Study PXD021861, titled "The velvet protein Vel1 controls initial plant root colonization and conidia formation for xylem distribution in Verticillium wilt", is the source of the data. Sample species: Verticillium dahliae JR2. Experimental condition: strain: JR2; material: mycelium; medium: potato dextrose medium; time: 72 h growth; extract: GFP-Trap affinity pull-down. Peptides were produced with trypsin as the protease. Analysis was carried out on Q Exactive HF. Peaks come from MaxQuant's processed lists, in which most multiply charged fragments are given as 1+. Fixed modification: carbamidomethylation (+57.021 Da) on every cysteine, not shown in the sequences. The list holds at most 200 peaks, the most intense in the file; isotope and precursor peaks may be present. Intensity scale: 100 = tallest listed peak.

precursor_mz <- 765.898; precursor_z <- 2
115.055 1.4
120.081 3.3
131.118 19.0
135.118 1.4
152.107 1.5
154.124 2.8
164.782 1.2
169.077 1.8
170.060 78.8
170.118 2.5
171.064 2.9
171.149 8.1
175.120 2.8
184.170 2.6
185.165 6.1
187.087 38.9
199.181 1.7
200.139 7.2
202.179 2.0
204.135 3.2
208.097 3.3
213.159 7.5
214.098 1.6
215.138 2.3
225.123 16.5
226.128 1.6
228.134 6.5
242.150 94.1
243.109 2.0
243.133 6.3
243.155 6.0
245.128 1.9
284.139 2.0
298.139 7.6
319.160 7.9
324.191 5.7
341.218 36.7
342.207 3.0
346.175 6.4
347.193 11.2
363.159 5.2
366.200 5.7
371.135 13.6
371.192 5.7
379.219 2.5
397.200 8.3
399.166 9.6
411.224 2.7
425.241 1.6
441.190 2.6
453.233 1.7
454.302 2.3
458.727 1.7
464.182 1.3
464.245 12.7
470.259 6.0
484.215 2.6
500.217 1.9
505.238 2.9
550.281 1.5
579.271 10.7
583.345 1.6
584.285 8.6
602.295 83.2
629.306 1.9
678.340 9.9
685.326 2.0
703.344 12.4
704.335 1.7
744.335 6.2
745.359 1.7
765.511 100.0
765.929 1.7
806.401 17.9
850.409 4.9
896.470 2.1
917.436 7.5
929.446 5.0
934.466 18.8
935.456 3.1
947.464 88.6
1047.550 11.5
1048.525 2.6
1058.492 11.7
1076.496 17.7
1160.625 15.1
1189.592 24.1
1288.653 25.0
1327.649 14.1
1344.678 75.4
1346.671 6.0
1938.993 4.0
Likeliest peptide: LQVLEPFTPWDGK as its M+1 isotope (90%)
Explained intensity: 48% | Bonds covered: 10 of 12 | Stretches of unproven order: L1-Q2, G12-K13
Fragment annotation: 120.081 -> immonium F | 185.165 -> internal VL-CO | 200.139 -> internal QV-CO | 204.135 -> y2 | 213.159 -> internal VL | 215.138 -> internal LE-CO | 225.123 -> b2-NH3 | 226.128 -> b2-NH3 13C | 228.134 -> internal QV | 242.150 -> b2 | 243.133 -> internal LE | 243.155 -> b2 13C | 245.128 -> internal PF | 284.139 -> internal PW | 319.160 -> y3 | 324.191 -> b3-NH3 | 341.218 -> b3 | 346.175 -> internal PFT | 399.166 -> internal PWD | 454.302 -> b4 | 470.259 -> internal QVLE | 500.217 -> internal TPWD | 505.238 -> y4 | 583.345 -> b5 | 584.285 -> y5-H2O | 602.295 -> y5 | 629.306 -> internal PFTPW | 685.326 -> y6-H2O | 703.344 -> y6 | 744.335 -> internal PFTPWD | 850.409 -> y7 | 929.446 -> y8-H2O | 947.464 -> y8 | 1058.492 -> y9-H2O | 1076.496 -> y9 | 1189.592 -> y10 | 1288.653 -> y11